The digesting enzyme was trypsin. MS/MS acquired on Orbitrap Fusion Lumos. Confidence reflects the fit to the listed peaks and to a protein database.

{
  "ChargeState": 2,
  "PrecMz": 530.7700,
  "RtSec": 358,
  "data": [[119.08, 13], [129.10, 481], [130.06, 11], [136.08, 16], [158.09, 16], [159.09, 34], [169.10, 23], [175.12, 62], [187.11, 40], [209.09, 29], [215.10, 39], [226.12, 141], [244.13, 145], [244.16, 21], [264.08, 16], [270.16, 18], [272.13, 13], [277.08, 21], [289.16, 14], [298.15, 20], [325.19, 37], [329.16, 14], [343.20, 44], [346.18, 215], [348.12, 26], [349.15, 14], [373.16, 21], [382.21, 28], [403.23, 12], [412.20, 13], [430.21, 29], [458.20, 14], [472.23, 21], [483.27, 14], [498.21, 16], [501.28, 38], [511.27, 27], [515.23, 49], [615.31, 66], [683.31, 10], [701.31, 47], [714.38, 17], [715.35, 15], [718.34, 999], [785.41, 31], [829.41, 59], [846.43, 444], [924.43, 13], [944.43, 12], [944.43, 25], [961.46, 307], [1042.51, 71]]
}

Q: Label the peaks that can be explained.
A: 175.12 -> y1+ +R; 289.16 -> y2+ +N; 346.18 -> y3+ +G; 718.34 -> y5+ +WW; 846.43 -> y6+ +K; 961.46 -> y7+ +D; 215.10 -> b2+ +VD; 343.20 -> b3+ +K; 715.35 -> b5+ +WW; 158.09 -> y1-NH3+; 272.13 -> y2-NH3+; 329.16 -> y3-NH3+; 515.23 -> y4-NH3+; 701.31 -> y5-NH3+; 829.41 -> y6-NH3+; 944.43 -> y7-NH3+; 472.23 -> y7-H2O++; 325.19 -> b3-H2O+; 511.27 -> b4-H2O+; 187.11 -> a2+; 244.13 -> internal DK; 373.16 -> internal WW; 430.21 -> internal DKW; 159.09 -> imm. W

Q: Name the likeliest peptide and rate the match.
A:
1) VDKWWGNR (very strong, 99%)